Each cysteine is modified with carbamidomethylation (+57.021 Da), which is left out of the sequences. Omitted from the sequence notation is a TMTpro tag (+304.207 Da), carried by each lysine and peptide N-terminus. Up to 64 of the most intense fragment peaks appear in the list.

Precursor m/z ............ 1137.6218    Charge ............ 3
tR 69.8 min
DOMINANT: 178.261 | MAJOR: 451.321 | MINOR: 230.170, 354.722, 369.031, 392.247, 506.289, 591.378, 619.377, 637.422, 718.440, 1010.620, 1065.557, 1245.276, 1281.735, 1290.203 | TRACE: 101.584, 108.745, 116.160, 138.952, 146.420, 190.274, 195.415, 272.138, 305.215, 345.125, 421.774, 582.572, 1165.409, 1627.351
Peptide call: SNLVDNTNQVEVLQRDPSSPLYSVK
ID confidence: 0.90
Modified residues: only the fixed ones
Calculated monoisotopic mass: 3409.8338 Da
Precursor mass error: +2.9 ppm
Explained intensity: 38%
Matched peaks: 305.215 [tag ion], 392.247 [b1], 451.321 [y1], 506.289 [b2], 591.378 [a3], 619.377 [b3], 637.422 [y3], 718.440 [b4], 1010.620 [y6], 1065.557 [b16^2], 1281.735 [y9]

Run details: Material from Mus musculus was analysed. Sample conditions: material: heart. Peptides were produced with trypsin as the protease. The measurements used Orbitrap Fusion Lumos as the mass spectrometer and HCD for fragmentation.